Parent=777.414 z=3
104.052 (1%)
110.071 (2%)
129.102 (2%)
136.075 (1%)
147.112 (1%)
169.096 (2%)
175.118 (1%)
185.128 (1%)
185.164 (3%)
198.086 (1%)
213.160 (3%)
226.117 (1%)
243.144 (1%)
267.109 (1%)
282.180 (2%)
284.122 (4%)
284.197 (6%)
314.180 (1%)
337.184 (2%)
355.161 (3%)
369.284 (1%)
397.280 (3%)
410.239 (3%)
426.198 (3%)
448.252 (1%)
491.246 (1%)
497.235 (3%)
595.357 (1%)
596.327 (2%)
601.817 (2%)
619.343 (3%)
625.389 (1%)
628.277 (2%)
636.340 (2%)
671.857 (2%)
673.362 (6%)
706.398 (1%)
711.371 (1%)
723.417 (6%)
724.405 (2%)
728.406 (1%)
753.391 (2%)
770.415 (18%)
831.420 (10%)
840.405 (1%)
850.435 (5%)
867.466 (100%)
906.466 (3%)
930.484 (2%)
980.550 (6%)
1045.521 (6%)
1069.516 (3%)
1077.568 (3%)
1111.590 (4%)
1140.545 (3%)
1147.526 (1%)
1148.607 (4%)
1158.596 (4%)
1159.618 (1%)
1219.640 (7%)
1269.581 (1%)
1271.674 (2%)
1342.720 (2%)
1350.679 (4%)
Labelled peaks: 175.118 y1, 448.252 y4, 673.362 y6, 337.184 y6²⁺, 770.415 y7, 867.466 y8, 980.550 y9, 1111.590 y10, 243.144 b2, 314.180 b3, 595.357 b6, 723.417 b7, 1077.568 b11, 1148.607 b12, 1219.640 b13, 1350.679 b14, 753.391 y7-NH3, 850.435 y8-NH3, 226.117 b2-NH3, 601.817 b13-NH3²⁺, 169.096 internal AP, 185.128 internal AL, 282.180 internal PAL, 284.122 internal PGE, 355.161 internal PGEA, 410.239 internal PALQ, 426.198 internal PGEAA, 497.235 internal PPQSS, 104.052 imm. M
Leading candidate: NKAPALQPGEAAAMIPPPQSSVR
Confidence: 0.99
Modifications: none
Molecular formula: C101H168N30O31S
Calculated mass: 2329.2212 Da
Observed mass: 2329.220 Da
Order not fixed by the main ion series: N1-K2, P4-L6, P8-A11, P18-Q19, S20-V22

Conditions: Sample details: material: cells. Digestion: trypsin. Spectra were acquired on Orbitrap Fusion Lumos.